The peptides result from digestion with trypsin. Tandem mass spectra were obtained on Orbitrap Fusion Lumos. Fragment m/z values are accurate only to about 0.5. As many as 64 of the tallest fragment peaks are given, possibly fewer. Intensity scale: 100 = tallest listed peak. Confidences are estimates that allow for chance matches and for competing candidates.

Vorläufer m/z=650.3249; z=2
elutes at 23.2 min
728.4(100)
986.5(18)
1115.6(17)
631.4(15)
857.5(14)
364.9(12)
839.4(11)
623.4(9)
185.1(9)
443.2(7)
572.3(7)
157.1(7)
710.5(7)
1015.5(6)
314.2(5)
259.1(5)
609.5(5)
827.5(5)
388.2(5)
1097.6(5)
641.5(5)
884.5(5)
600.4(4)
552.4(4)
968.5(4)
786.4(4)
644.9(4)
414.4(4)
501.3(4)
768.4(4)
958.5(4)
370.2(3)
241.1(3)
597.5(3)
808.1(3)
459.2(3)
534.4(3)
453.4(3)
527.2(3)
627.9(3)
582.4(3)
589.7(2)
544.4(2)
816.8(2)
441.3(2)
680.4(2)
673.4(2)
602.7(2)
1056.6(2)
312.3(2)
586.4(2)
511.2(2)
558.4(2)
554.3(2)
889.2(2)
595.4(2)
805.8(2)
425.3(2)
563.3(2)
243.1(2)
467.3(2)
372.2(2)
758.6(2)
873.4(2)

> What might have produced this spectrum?
ALEEEPPGGTTAK
Probability correct: 0.99

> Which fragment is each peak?
157.1: a2 | 185.1: b2 | 314.2: b3 | 364.9: y8++ | 443.2: b4 | 459.2: y5-H2O | 534.4: y6 | 544.4: a5 | 554.3: b5-H2O | 572.3: b5 | 631.4: y7 | 710.5: y8-H2O | 728.4: y8 | 839.4: y9-H2O | 857.5: y9 | 968.5: y10-H2O | 986.5: y10 | 1097.6: y11-H2O | 1115.6: y11

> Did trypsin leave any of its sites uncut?
None were missed.

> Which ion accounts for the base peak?
The ion y8 accounts for m/z 728.4: the last 8 residues (PPGGTTAK), charge 1+.

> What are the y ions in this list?
y6, y7, y8, y9, y10 and y11.